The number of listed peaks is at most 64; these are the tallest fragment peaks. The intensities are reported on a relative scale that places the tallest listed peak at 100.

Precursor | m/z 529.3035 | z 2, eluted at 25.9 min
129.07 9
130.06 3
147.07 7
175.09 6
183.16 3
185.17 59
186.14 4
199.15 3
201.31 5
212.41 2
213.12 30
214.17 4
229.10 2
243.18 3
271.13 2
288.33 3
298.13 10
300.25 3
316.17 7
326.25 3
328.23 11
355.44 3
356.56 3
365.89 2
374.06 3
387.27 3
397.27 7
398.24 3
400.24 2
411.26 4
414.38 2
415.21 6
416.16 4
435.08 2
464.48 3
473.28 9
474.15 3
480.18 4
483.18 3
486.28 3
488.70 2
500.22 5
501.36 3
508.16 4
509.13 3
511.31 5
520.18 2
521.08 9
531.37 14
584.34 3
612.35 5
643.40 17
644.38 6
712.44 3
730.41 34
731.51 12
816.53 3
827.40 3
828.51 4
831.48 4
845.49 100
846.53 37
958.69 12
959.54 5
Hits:
1. VLDSLGGQIR | 99%
PTMs: none | Formula: C45H80N14O15 | Calculated monoisotopic mass: 1056.5928 Da | Precursor mass error: -0.3 ppm | Backbone bonds with an ion: 7 of 9 | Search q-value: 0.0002 | Protein's organism: Ruminiclostridium cellulolyticum | Observed mass: 1056.592 Da
What each peak is: {"845.49": "y8", "185.17": "a2", "846.53": "y8+i", "730.41": "y7", "213.12": "b2", "643.40": "y6", "958.69": "y9", "731.51": "y7+i", "328.23": "b3", "473.28": "y4", "521.08": "prec-NH3²⁺", "397.27": "b4-H2O", "644.38": "y6+i", "175.09": "y1", "415.21": "b4", "959.54": "y9+i", "828.51": "y8-NH3", "288.33": "y2", "387.27": "a4", "474.15": "y4+i", "827.40": "y8-H2O", "300.25": "a3", "712.44": "y7-H2O", "271.13": "y2-NH3"}

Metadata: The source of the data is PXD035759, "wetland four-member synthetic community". The sample: organism: Ruminiclostridium cellulolyticum + Desulfovibrio vulgaris + Methanospirillum hungatei + Methanosaeta concilii; strain: H10 + Hildenborough + JF-1 + GP6; material: cells (quad-culture cell pellet); medium: modified VM medium with 10 g/L cellulose. Protein digestion was performed with trypsin. Setup: LTQ Orbitrap Elite, HCD. Fragment tolerance: 0.5 m/z.